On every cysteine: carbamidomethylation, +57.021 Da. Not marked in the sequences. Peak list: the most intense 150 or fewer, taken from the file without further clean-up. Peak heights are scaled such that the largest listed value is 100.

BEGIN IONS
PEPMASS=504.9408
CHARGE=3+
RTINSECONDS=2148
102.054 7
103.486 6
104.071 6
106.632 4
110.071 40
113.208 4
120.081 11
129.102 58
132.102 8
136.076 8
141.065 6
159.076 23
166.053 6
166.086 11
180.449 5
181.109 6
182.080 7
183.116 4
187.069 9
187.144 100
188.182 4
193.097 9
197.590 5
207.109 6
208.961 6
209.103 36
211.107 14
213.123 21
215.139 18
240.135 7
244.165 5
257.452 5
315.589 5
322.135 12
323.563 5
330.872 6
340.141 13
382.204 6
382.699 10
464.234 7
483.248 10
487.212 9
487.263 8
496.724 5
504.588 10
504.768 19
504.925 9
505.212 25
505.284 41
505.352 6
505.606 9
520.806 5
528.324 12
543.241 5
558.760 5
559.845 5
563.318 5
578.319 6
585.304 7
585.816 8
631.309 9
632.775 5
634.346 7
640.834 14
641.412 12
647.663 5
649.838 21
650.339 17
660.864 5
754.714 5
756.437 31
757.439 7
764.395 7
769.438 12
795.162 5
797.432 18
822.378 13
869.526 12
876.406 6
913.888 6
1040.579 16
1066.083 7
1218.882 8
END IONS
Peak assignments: 102.054 = E immonium; 129.102 = y1-H2O; 187.144 = a2; 215.139 = b2; 244.165 = y2; 528.324 = y4; 640.834 = y11-H2O^2; 641.412 = y5; 649.838 = y11^2; 650.339 = y11^2+i; 756.437 = y6; 757.439 = y6+i; 869.526 = y7; 1040.579 = y9
Proposed peptide: TIEEGNLDIQRPK
Estimated probability: 0.99
Mods: none | Formula: C64H109N19O23 | Precursor error: +4.1 ppm | Explained intensity: 34% | Bonds covered: 7 of 12 | Observed mass: 1511.801 Da | Order not shown by the fragments: T1-I2, G5-N6, Q10-R11, P12-K13

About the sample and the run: Sample species: Homo sapiens. Fragmentation was done with HCD.